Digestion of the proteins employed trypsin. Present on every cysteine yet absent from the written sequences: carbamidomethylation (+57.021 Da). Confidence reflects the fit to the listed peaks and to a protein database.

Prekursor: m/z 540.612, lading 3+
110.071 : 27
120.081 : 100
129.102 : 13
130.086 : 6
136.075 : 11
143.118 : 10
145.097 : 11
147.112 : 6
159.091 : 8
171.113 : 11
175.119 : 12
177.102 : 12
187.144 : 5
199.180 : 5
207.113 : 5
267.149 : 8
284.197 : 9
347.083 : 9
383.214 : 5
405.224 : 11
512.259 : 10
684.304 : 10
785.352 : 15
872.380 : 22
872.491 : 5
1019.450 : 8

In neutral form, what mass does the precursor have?
1618.814 Da, calculated as (m/z − 1.00728) × 3.

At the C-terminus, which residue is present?
Arginine, written R.

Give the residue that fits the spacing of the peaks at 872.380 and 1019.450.
gap=147.070; residue=phenylalanine (F); residue mass=147.068

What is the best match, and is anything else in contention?
LGILGFFSTGDEHAR 0.99

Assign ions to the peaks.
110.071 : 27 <imm(H)>
120.081 : 100 <imm(F)>
129.102 : 13 <none>
130.086 : 6 <none>
136.075 : 11 <none>
143.118 : 10 <a2+>
145.097 : 11 <none>
147.112 : 6 <none>
159.091 : 8 <none>
171.113 : 11 <b2+>
175.119 : 12 <y1+>
177.102 : 12 <none>
187.144 : 5 <none>
199.180 : 5 <none>
207.113 : 5 <none>
267.149 : 8 <none>
284.197 : 9 <b3+>
347.083 : 9 <none>
383.214 : 5 <y3+>
405.224 : 11 <none>
512.259 : 10 <y4+>
684.304 : 10 <y6+>
785.352 : 15 <y7+>
872.380 : 22 <y8+>
872.491 : 5 <none>
1019.450 : 8 <y9+>

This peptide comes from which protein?
Pyrethroid hydrolase Ces2e (Ces2e, G3V7J5), residues 188 to 202 (shared; other genes: 2).

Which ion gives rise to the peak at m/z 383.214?
That peak, m/z 383.214, is y3+: the last 3 residues (HAR), charge 1+.

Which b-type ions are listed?
b2 and b3.